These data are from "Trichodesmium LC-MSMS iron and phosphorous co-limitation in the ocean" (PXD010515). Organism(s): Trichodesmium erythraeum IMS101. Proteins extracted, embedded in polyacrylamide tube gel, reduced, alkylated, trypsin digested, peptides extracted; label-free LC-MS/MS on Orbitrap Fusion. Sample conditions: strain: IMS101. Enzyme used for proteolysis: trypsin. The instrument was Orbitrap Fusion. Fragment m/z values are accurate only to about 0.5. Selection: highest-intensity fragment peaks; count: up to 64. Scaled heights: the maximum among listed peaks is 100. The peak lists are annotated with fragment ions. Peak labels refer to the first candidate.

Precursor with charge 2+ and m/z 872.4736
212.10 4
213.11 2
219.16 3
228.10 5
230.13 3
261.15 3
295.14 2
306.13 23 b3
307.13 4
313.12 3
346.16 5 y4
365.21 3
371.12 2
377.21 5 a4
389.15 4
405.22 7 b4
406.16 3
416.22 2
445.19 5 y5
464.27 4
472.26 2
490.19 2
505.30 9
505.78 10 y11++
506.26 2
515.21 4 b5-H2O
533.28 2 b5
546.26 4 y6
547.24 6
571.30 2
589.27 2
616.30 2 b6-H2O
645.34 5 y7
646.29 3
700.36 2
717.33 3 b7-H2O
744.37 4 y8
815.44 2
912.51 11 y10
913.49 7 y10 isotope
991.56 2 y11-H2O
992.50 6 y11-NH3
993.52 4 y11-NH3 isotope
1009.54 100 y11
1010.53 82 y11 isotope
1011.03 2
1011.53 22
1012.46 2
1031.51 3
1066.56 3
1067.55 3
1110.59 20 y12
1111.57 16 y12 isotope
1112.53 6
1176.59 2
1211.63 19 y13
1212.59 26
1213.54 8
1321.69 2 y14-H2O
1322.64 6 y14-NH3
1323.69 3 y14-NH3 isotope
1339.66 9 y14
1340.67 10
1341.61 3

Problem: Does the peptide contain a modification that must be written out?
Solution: No, there is none to report.

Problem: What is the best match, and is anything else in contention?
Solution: TGFVQTTPPAVVTVGGGR (secure, 99%)